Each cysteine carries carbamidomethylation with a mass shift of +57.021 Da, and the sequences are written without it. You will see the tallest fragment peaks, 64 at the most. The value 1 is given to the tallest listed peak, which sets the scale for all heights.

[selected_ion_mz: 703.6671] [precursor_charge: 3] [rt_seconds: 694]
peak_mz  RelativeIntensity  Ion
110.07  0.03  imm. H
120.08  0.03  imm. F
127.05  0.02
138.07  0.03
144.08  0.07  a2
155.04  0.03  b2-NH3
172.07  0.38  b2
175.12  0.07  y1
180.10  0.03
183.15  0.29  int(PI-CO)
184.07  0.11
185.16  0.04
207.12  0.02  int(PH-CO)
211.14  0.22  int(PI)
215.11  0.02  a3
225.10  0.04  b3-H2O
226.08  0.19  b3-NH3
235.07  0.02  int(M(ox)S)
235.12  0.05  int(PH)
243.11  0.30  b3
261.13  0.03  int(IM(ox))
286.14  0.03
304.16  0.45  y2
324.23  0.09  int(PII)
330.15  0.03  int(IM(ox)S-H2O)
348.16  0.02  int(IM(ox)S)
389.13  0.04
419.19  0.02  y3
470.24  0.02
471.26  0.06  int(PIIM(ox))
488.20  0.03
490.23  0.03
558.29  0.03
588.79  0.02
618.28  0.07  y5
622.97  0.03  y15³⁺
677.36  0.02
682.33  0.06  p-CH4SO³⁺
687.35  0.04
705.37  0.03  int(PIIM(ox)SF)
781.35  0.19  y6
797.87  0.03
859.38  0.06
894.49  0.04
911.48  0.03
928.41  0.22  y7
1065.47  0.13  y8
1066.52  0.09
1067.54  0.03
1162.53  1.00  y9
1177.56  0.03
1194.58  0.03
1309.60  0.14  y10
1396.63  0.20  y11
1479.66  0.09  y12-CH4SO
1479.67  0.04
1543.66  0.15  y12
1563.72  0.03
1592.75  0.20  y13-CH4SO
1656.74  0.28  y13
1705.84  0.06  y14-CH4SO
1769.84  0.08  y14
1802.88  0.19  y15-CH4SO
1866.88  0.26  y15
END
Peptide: NGAPIIM(ox)SFPHFYQADER - 99%
Elemental formula: C95H137N25O28S
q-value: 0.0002

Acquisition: Digest: trypsin. The mass spectrometer used for acquisition was Orbitrap Fusion Lumos.